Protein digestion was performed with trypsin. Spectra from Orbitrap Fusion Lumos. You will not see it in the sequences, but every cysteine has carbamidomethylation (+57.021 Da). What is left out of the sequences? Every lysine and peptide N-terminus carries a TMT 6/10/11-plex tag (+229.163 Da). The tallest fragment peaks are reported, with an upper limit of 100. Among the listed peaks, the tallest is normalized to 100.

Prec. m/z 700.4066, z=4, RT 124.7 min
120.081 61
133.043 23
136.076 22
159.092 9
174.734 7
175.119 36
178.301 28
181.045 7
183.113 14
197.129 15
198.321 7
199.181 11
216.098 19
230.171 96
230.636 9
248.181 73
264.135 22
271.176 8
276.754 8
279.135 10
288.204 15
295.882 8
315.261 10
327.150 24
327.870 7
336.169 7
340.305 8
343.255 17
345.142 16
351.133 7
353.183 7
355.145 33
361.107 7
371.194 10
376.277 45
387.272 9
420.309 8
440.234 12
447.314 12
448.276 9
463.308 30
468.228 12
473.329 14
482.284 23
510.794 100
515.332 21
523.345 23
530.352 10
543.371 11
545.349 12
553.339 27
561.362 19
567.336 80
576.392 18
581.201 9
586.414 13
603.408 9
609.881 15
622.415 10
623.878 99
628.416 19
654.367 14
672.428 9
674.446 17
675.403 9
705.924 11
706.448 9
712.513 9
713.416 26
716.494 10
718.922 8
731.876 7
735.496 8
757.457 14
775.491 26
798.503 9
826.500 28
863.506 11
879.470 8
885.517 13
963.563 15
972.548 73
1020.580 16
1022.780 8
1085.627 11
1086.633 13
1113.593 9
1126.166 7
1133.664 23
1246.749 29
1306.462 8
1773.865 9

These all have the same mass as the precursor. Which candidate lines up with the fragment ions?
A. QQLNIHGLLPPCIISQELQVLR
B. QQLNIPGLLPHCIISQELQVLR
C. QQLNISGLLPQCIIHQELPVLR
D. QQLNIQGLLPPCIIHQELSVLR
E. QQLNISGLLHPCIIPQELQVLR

A: QQLNIHGLLPPCIISQELQVLR. Counting the matched b and y ions gives 19 for A, 11 for B, 5 for C, 5 for D and 9 for E.

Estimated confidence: very high, 99%
Peak annotations:
  175.119 y1
  288.204 y2
  387.272 y3
  515.332 y4
  628.416 y5
  757.457 y6
  885.517 y7
  972.548 y8
  1085.627 y9
  713.416 b4
  826.500 b5
  963.563 b6
  482.284 b6++
  1020.580 b7
  510.794 b7++
  1133.664 b8
  567.336 b8++
  1246.749 b9
  623.878 b9++
  271.176 y2-NH3
  798.503 a5
  345.142 SQE internal
  353.183 QEL-H2O internal
  355.145 PPC internal
  371.194 QEL internal
  468.228 LPPC internal
  133.043 immonium C(cam)
  230.171 cleaved tag
  1086.633 y9 13C
Another precursor seems to contribute: AFIITINSFGTELSK [z=3] - y1 376.277, b2 448.276, y2 463.308, b3 561.362, y3 576.392, b4 674.446, b5 775.491, y6 863.506